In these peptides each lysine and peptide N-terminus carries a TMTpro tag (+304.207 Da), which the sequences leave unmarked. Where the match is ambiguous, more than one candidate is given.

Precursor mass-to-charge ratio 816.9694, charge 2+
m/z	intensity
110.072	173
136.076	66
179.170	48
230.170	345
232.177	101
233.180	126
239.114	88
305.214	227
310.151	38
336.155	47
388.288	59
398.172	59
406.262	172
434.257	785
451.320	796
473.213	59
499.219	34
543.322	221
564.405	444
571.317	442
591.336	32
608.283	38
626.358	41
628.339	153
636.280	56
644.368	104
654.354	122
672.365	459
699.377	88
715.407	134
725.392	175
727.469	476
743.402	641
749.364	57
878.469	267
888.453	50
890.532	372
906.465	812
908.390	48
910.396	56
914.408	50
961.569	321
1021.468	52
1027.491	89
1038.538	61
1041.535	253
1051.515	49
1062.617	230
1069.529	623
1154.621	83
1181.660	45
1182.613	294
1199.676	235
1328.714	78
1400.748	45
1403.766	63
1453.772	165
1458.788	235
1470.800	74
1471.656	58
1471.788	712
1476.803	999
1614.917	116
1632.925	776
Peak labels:
  451.32 y1 +K
  564.41 y2 +I
  727.47 y3 +Y
  890.53 y4 +Y
  961.57 y5 +A
  1062.62 y6 +T
  1199.68 y7 +H
  434.26 b1 +E
  571.32 b2 +H
  672.37 b3 +T
  743.40 b4 +A
  906.47 b5 +Y
  1069.53 b6 +Y
  1182.61 b7 +I
  1181.66 y7-H2O
  591.34 y7-H2O^2+
  654.35 b3-H2O
  725.39 b4-H2O
  888.45 b5-H2O
  1051.52 b6-H2O
  406.26 a1
  543.32 a2
  644.37 a3
  715.41 a4
  878.47 a5
  1041.54 a6
  1154.62 a7
  1632.93 precursor
  239.11 internal-HT
  310.15 internal-HTA
  336.16 internal-TAY
  398.17 internal-AYY
  473.21 internal-HTAY
  499.22 internal-TAYY
  110.07 imm. H
  136.08 imm. Y
  305.21 cleaved tag
Best candidate: EHTAYYIK
Estimated confidence: 0.99
Monoisotopic mass: 1631.9168 Da
Precursor mass error: +4.5 ppm
Backbone bonds with an ion: 7 of 7
Protein match: Cytochrome b-c1 complex subunit 1, mitochondrial (UQCRC1, P31930)
Position in protein: 127-134
Organism: Homo sapiens

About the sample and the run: Biological source: Homo sapiens. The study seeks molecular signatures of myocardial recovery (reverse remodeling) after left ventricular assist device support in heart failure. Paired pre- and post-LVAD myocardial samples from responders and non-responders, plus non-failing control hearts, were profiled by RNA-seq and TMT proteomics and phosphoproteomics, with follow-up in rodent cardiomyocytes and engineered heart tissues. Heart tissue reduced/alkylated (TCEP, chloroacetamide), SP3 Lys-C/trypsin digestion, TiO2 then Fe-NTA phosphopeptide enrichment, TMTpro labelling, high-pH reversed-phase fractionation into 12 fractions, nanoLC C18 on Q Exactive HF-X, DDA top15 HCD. Cleavage enzyme: trypsin. Acquired on Q Exactive HF-X. These are deconvoluted peaks, so an ion of higher charge, the precursor included, can appear at its 1+ m/z.